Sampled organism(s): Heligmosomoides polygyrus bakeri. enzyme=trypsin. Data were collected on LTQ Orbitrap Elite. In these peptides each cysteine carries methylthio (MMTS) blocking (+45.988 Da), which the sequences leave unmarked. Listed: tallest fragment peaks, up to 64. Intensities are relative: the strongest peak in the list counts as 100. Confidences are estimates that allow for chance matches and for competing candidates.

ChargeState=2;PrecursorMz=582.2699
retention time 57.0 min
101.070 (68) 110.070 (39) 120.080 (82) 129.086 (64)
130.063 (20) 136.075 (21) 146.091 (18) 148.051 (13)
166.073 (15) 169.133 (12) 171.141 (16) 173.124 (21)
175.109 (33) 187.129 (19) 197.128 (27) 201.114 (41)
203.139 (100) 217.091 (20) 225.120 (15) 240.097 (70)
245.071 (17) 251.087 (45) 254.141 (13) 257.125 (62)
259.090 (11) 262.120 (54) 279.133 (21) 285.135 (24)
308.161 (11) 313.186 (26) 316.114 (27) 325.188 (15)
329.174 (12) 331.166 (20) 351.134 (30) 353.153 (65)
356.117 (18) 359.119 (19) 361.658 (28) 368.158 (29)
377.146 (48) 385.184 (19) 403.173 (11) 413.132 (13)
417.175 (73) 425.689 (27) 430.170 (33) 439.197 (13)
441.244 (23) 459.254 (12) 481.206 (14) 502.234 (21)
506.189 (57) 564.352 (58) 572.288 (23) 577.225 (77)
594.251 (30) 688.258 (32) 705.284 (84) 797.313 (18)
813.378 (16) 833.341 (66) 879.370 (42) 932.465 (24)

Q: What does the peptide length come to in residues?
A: 10 residues.

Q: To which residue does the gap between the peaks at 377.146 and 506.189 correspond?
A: The interval measures 129.043 and matches glutamate (E), residue mass 129.043.

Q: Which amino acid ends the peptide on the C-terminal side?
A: Alanine, written A.

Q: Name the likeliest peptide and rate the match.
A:
  FNDEAQQQLA | 0.99

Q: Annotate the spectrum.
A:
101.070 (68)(immonium Q) 110.070 (39)(n/a) 120.080 (82)(immonium F) 129.086 (64)(n/a)
130.063 (20)(n/a) 136.075 (21)(n/a) 146.091 (18)(n/a) 148.051 (13)(n/a)
166.073 (15)(n/a) 169.133 (12)(n/a) 171.141 (16)(n/a) 173.124 (21)(n/a)
175.109 (33)(n/a) 187.129 (19)(n/a) 197.128 (27)(n/a) 201.114 (41)(n/a)
203.139 (100)(y2) 217.091 (20)(n/a) 225.120 (15)(n/a) 240.097 (70)(n/a)
245.071 (17)(n/a) 251.087 (45)(n/a) 254.141 (13)(n/a) 257.125 (62)(n/a)
259.090 (11)(n/a) 262.120 (54)(b2) 279.133 (21)(n/a) 285.135 (24)(n/a)
308.161 (11)(n/a) 313.186 (26)(y3-H2O) 316.114 (27)(DEA internal) 325.188 (15)(n/a)
329.174 (12)(n/a) 331.166 (20)(n/a) 351.134 (30)(n/a) 353.153 (65)(n/a)
356.117 (18)(n/a) 359.119 (19)(NDE internal) 361.658 (28)(n/a) 368.158 (29)(n/a)
377.146 (48)(b3) 385.184 (19)(QQQ internal) 403.173 (11)(n/a) 413.132 (13)(n/a)
417.175 (73)(n/a) 425.689 (27)(n/a) 430.170 (33)(n/a) 439.197 (13)(n/a)
441.244 (23)(y4-H2O) 459.254 (12)(y4) 481.206 (14)(n/a) 502.234 (21)(n/a)
506.189 (57)(b4) 564.352 (58)(n/a) 572.288 (23)(n/a) 577.225 (77)(b5)
594.251 (30)(n/a) 688.258 (32)(b6-NH3) 705.284 (84)(b6) 797.313 (18)(n/a)
813.378 (16)(n/a) 833.341 (66)(b7) 879.370 (42)(n/a) 932.465 (24)(n/a)

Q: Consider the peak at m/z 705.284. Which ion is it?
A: It is b6 at m/z 705.284: the first 6 residues (FNDEAQ), charge 1+.

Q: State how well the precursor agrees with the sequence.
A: Expected m/z 582.2700; deviation -0.2 ppm.

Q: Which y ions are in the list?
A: y2 and y4.

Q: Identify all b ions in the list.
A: b2, b3, b4, b5, b6 and b7.